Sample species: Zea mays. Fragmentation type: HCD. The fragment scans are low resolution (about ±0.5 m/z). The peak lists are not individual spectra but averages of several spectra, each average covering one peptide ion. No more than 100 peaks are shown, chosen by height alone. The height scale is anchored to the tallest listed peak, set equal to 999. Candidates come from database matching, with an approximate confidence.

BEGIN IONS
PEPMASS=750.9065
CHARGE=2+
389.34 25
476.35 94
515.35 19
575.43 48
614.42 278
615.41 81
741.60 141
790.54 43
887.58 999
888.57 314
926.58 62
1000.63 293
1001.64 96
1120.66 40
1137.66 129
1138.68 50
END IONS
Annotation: 389.34: y3, 476.35: y4, 575.43: y5, 790.54: y7, 887.58: y8, 1000.63: y9, 1137.66: y10, 614.42: b5, 926.58: b8, 1120.66: y10-NH3, 615.41: b5 isotope, 888.57: y8 isotope, 1001.64: y9 isotope, 1138.68: y10 isotope
Suggested sequence: YTVHLPTNVSEIK
ID confidence: 99%
Modified residues: none; Theoretical neutral mass: 1499.7984 Da